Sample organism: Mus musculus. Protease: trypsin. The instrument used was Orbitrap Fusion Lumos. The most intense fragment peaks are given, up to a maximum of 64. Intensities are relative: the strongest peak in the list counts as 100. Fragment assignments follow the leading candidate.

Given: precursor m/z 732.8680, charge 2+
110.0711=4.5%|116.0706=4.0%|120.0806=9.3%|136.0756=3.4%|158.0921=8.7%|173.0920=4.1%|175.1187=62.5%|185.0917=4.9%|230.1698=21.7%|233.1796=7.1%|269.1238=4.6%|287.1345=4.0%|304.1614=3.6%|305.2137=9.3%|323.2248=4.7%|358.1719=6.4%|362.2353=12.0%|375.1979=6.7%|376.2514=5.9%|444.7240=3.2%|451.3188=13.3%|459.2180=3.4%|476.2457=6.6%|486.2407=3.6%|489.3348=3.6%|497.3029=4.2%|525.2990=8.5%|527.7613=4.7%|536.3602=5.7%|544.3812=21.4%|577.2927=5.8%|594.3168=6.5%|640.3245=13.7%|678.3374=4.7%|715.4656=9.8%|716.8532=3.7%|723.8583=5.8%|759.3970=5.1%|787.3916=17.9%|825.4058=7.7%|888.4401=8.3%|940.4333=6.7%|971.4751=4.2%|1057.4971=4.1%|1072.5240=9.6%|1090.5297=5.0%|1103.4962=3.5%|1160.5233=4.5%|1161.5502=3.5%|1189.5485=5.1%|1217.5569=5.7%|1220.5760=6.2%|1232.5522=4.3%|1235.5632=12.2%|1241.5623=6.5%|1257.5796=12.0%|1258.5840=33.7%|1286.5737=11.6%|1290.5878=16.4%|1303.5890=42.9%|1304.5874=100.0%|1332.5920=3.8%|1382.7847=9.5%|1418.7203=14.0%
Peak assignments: 120.0806: imm. F; 136.0756: imm. Y; 158.0921: y1-NH3; 175.1187: y1; 287.1345: y2-NH3; 304.1614: y2; 305.2137: cleaved tag; 358.1719: y3-NH3; 362.2353: b1; 375.1979: y3; 459.2180: y4-NH3; 476.2457: y4; 497.3029: a2; 525.2990: b2; 577.2927: y5; 640.3245: b3; 678.3374: y6; 723.8583: precursor-H2O++; 759.3970: a4; 787.3916: b4; 825.4058: y7; 888.4401: b5; 940.4333: y8; 971.4751: b6-H2O; 1072.5240: b7-H2O; 1090.5297: b7; 1103.4962: y9
Matches: {"(+304.21)-GYN(+0.98)FTTTAER": 0.99}
Modifications: a TMTpro tag on the N-terminus and deamidation on N3
Theoretical neutral mass: 1463.7217 Da
Intensity explained: 36%
Cleavages seen: 9 of 9
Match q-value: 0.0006
Source protein: Beta-actin-like protein 2 (Actbl2, Q8BFZ3)
Position in protein: 198-207
Taxon: Mus musculus
Order not fixed by the main ion series: none